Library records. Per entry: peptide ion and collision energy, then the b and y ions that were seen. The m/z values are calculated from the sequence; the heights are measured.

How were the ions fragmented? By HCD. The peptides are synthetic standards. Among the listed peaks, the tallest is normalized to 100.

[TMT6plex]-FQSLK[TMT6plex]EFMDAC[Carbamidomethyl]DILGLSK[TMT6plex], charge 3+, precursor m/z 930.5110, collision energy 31
376.276 | 15.0 [y_1]
377.239 | 5.0 [b_1]
463.308 | 24.0 [y_2]
505.297 | 4.0 [b_2]
531.839 | 4.0 [b_5²⁺]
576.392 | 9.0 [y_3]
592.329 | 4.0 [b_3]
596.361 | 12.0 [b_6²⁺]
633.413 | 60.0 [y_4]
669.895 | 13.0 [b_7²⁺]
705.413 | 5.0 [b_4]
735.415 | 12.0 [b_8²⁺]
746.497 | 39.0 [y_5]
792.928 | 77.0 [b_9²⁺]
828.447 | 16.0 [b_10²⁺]
859.581 | 23.0 [y_6]
908.462 | 16.0 [b_11²⁺]
965.976 | 100.0 [b_12²⁺]
974.608 | 11.0 [y_7]
1022.518 | 48.0 [b_13²⁺]
1043.060 | 4.0 [y_14²⁺]
1079.060 | 39.0 [b_14²⁺]
1099.602 | 3.0 [y_15²⁺]
1107.571 | 18.0 [b_15²⁺]
1134.639 | 10.0 [y_8]
1143.118 | 4.0 [y_16²⁺]
1164.113 | 9.0 [b_16²⁺]
1205.676 | 28.0 [y_9]
1207.147 | 6.0 [y_17²⁺]
1320.703 | 7.0 [y_10]
1451.744 | 4.0 [y_11]
1598.812 | 4.0 [y_12]

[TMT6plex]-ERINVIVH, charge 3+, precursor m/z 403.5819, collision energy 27
156.077 | 85.0 [y_1]
255.145 | 9.0 [y_2]
258.161 | 4.0 [b_2²⁺]
359.213 | 1.0 [b_1]
368.229 | 2.0 [y_3]
371.724 | 5.0 [b_4²⁺]
421.258 | 27.0 [b_5²⁺]
467.298 | 1.0 [y_4]
477.800 | 90.0 [b_6²⁺]
527.335 | 100.0 [b_7²⁺]
581.341 | 1.0 [y_5]
841.509 | 5.0 [b_5]
954.593 | 9.0 [b_6]

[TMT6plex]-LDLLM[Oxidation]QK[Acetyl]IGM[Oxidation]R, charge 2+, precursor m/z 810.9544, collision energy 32
175.119 | 25.0 [y_1]
343.254 | 37.0 [b_1]
379.176 | 8.0 [y_3]
458.281 | 100.0 [b_2]
492.260 | 4.0 [y_4]
565.328 | 9.0 [b_7²⁺]
571.365 | 26.0 [b_3]
662.365 | 2.0 [y_5]
684.449 | 31.0 [b_4]
790.424 | 5.0 [y_6]
831.485 | 7.0 [b_5]
959.543 | 5.0 [b_6]
1050.543 | 2.0 [y_8]
1129.649 | 8.0 [b_7]
1163.628 | 4.0 [y_9]
1242.733 | 7.0 [b_8]
1278.654 | 4.0 [y_10]